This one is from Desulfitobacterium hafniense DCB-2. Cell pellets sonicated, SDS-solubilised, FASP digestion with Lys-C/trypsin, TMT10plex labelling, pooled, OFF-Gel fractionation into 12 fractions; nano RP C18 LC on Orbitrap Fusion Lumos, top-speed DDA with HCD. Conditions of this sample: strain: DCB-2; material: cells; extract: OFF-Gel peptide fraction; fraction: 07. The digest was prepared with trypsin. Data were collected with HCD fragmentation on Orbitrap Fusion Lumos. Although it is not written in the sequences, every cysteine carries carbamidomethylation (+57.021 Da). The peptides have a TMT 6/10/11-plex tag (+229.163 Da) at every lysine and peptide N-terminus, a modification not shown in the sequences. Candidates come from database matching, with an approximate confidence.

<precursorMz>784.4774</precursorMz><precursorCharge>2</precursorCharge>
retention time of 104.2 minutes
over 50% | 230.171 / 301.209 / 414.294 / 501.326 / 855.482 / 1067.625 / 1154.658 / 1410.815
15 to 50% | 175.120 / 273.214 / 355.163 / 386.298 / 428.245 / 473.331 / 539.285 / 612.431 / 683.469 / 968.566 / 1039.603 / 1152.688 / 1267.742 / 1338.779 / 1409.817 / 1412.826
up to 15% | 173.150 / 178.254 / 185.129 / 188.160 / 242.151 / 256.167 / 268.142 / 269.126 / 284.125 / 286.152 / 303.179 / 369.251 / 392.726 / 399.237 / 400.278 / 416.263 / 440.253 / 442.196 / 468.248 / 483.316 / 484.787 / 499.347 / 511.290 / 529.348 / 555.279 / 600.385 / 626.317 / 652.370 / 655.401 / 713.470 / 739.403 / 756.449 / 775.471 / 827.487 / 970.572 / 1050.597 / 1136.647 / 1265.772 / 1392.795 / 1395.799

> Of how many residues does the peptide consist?
Residue count: 13.

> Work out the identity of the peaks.
ion	m/z
y1 +R	175.120
y2 +Q	303.179
y3 +I	416.263
y4 +I	529.348
y5 +A	600.385
y6 +L	713.470
y9 +GEA	970.572
y10 +P	1067.625
y11 +S	1154.658
y12 +L	1267.742
b1 +A	301.209
b2 +L	414.294
b3 +S	501.326
b5 +PG	655.401
b7 +EA	855.482
b8 +L	968.566
b9 +A	1039.603
b10 +I	1152.688
b11 +I	1265.772
y2-NH3	286.152
y3-NH3	399.237
y10-NH3	1050.597
y11-H2O	1136.647
b3-H2O	483.316
a1	273.214
a2	386.298
a3	473.331
a7	827.487
parent-H2O 2+	775.471
internal AL	185.129
internal IQ	242.151
internal ALA	256.167
internal PGE	284.125
internal PGEA	355.163
internal ALAI	369.251
internal PGEAL	468.248
internal PGEALA	539.285
intact tag	230.171

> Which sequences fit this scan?
ALSPGEALAIIQR (99%)

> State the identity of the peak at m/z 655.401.
That's b5 at m/z 655.401, in other words the first 5 residues (ALSPG), charge 1+.

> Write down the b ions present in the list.
b1, b2, b3, b5, b7, b8, b9, b10 and b11.

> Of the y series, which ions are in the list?
y1, y2, y3, y4, y5, y6, y9, y10, y11 and y12.

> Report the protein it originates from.
Metal dependent phosphohydrolase (Dhaf_4392, B8FVJ5), residues 376 to 388.